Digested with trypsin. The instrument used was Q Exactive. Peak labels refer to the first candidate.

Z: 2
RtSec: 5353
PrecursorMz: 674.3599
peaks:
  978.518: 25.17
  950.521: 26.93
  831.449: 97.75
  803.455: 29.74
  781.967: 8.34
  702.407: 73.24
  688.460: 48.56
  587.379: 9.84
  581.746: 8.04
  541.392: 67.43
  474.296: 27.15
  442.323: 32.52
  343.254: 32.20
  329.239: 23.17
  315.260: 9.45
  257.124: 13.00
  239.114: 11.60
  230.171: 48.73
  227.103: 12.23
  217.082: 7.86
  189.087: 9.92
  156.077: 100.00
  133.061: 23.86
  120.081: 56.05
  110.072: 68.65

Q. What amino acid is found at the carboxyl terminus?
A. Histidine, H.

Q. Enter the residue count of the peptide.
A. The peptide has 9 residues.

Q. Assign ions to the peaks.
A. 156.077 [y1+], 257.124 [y2+], 343.254 [b1+], 474.296 [b2+], 587.379 [b3+], 702.407 [b4+], 831.449 [b5+], 978.518 [b6+], 239.114 [y2-H2O+], 315.260 [a1+], 803.455 [a5+], 950.521 [a6+], 110.072 [H immonium], 120.081 [F immonium], 230.171 [intact tag]

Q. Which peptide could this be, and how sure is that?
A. [TMT6plex]-IMLDEFITH
ID confidence: 0.99

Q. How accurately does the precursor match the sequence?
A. We calculate m/z 674.3626, so the error is -4.1 ppm.

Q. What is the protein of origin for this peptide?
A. Alcohol dehydrogenase 8a (adh8a, Q6P0S5), residues 341 to 349.

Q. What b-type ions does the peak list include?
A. b1, b2, b3, b4, b5 and b6.

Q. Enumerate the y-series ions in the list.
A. y1 and y2.